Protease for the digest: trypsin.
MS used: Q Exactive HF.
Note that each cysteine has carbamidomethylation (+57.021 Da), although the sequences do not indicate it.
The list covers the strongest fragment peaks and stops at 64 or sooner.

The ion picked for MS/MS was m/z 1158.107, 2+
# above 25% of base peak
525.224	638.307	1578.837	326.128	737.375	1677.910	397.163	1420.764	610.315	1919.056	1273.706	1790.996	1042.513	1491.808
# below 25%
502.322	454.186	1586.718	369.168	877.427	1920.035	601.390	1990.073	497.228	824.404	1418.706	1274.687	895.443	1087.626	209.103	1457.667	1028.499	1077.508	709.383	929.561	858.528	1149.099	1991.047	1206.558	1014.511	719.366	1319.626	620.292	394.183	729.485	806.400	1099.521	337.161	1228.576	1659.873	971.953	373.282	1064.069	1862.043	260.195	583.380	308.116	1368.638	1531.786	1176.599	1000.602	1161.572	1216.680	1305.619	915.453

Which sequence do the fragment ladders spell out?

Precursor (2+) at m/z 1158.107: neutral mass 2314.199 Da.

Series: y; read from: C-terminus; start: water plus a proton (19.018):
y2 260.195: +241.177 = a gap that could be K + L/I
y3 373.282: +113.087 = L/I
y4 502.322: +129.040 = E
y5 601.390: +99.068 = V
y6 729.485: +128.095 = K
y7 858.528: +129.043 = E
y8 929.561: +71.033 = A
y9 1000.602: +71.041 = A
y10 1087.626: +87.024 = S
y11 1216.680: +129.054 = E
y12 1273.706: +57.026 = G
y13 1420.764: +147.058 = F
y14 1491.808: +71.044 = A
y15 1578.837: +87.029 = S
y16 1677.910: +99.073 = V
y17 1790.996: +113.086 = L/I
y18 1862.043: +71.047 = A
y19 1919.056: +57.013 = G
Subtract the last y ion from the whole peptide (MH+): 396.15 = an open gap

The b series goes from the N-terminus, and its starting value is a proton (1.007):
b? 326.128: +325.121 = an open gap
b? 397.163: +71.035 = A
b? 454.186: +57.023 = G
b? 525.224: +71.038 = A
b? 638.307: +113.083 = L/I
b? 737.375: +99.068 = V
b? 824.404: +87.029 = S
b? 895.443: +71.039 = A
b? 1042.513: +147.070 = F
b? 1099.521: +57.008 = G
b? 1228.576: +129.055 = E
b? 1457.667: +229.091 = a gap that could be Q + T
b? 1586.718: +129.051 = E

The steps fix (325.121 Da)AGALVSAFGESAAEKVEL(241.177 Da), where a mass stands for residues that they leave open. L = Leu or Ile.

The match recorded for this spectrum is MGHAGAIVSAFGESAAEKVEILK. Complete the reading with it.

The gap of 325.121 is MGH, calculated 325.121.
The gap of 241.177 is LK, calculated 241.179.
Its calculated mass is 2314.199 Da, and the precursor gives 2314.199.

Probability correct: 99%
Marked peaks:
525.224  b6
638.307  b7
1578.837  y15
326.128  b3
737.375  b8
1677.910  y16
397.163  b4
1420.764  y13
610.315  a7
1919.056  y19
1273.706  y12
1790.996  y17
1042.513  b11
1491.808  y14
502.322  y4
454.186  b5
1586.718  b17
369.168  a4
877.427  b10-H2O
601.390  y5
1990.073  y20
497.228  a6
824.404  b9
895.443  b10
1087.626  y10
209.103  internal HA
1457.667  b16
1028.499  b21++
709.383  a8
929.561  y8
858.528  y7
1149.099  parent-H2O++
1014.511  a11
719.366  b8-H2O
620.292  b7-H2O
729.485  y6
806.400  b9-H2O
1099.521  b12
337.161  internal HAGA
1228.576  b13
1659.873  y16-H2O
971.953  b20++
373.282  y3
1064.069  y21++
1862.043  y18
260.195  y2
583.380  y5-H2O
308.116  b3-H2O
1368.638  b15-H2O
1000.602  y9
1216.680  y11